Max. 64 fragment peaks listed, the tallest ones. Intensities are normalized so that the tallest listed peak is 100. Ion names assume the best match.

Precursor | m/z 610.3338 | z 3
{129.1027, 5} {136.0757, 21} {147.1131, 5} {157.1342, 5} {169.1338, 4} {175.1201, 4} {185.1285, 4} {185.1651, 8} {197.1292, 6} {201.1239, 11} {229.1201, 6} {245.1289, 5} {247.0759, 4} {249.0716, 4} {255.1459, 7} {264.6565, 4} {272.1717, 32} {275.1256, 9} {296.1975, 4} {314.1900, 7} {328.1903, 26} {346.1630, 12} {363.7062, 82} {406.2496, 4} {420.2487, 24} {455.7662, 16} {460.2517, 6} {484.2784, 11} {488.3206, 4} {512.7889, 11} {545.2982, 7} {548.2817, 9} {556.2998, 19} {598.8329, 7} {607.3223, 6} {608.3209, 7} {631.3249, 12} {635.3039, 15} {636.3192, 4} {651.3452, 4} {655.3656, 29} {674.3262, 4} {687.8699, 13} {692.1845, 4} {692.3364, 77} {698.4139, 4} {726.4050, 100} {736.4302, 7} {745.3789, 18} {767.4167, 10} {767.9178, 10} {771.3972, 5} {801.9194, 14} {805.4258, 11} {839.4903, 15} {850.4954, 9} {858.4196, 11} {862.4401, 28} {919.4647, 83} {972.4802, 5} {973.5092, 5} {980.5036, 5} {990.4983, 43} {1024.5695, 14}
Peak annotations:
  175.1201 y1
  272.1717 y2
  548.2817 y4
  692.3364 y6
  805.4258 y7
  862.4401 y8
  919.4647 y9
  990.4983 y10
  275.1256 b2
  346.1630 b3
  556.2998 b5
  655.3656 b6
  328.1903 b6²⁺
  726.4050 b7
  363.7062 b7²⁺
  839.4903 b8
  420.2487 b8²⁺
  455.7662 b9²⁺
  484.2784 b10²⁺
  1024.5695 b11
  512.7889 b11²⁺
  255.1459 y2-NH3
  674.3262 y6-H2O
  698.4139 a7
  157.1342 int AI-CO
  185.1285 int AI
Rank 1: HHAPIVAIAGGLGSFEPR, 0.99
Theoretical neutral mass: 1827.9744 Da
Precursor error: +2.8 ppm
Bond coverage: 13 of 17
Protein match: Ferredoxin--NADP reductase (Celly_0879, F0RD24)
Protein positions: 107-124
Taxon: Cellulophaga lytica
Order not shown by the fragments: P4-I5, G13-S14, F15-E16

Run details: Organisms in this study: Cellulophaga lytica and Pseudosulfitobacter pseudonitzschiae. Experimental condition: material: cells from agar colonies; medium: RMAR agar (1.2% agar). Proteins were subjected to digestion with trypsin. Fragmentation: HCD; instrument: Orbitrap Exploris 480.